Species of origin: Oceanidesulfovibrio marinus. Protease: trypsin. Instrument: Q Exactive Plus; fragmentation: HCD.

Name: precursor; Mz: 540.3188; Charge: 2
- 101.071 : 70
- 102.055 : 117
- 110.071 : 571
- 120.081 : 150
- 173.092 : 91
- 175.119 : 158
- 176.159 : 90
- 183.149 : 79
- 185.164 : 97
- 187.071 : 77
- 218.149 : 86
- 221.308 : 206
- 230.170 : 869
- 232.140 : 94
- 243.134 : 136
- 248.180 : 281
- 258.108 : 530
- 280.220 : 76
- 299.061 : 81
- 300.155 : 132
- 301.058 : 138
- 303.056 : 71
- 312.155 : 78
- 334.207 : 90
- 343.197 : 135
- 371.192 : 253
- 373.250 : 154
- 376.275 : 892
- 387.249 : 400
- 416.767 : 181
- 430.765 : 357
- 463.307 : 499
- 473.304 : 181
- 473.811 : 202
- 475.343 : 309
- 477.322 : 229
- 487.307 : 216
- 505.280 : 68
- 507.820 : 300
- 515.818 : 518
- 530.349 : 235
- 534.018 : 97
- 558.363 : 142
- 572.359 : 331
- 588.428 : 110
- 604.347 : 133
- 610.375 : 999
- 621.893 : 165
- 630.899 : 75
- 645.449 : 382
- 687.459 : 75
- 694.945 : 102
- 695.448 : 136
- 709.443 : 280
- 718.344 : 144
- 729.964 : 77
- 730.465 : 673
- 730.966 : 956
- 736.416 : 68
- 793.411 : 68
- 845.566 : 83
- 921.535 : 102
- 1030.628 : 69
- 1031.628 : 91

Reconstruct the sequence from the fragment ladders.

Converting the precursor at m/z 540.3188 (2+) to neutral mass gives 1078.623 Da.

y ions read from the C-terminal end; the starting point is water plus a proton (19.018):
y1 376.275: +357.257 = K(+229.16)
y2 463.307: +87.032 = S
y3 610.375: +147.068 = F
y4 709.443: +99.068 = V
From the last y ion up to MH+: 370.19 = a gap, left open

The b ions, taken from the N-terminus, build up from a proton (1.007):
b ion 258.108: +257.101 = a gap that could be A + W, or C(+57.02) + P, or E + Q
b ion 371.192: +113.084 = L/I

So far the sequence reads <257.101>LVFSK[+229.1629], with masses in place of the unread parts. Leu and Ile weigh the same, so both are written L.

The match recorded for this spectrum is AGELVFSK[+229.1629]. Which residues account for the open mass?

The gap of 257.101 is AGE, calculated 257.101.
Whole peptide: calculated 1078.623 Da, measured 1078.623.

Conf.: 0.99
Assignments:
  376.28 y1
  463.31 y2
  610.38 y3
  709.44 y4
  258.11 b3
  371.19 b4
  101.07 a2
  343.20 a4
  300.16 int(GEL)
  102.06 immonium E
  120.08 immonium F
  230.17 cleaved tag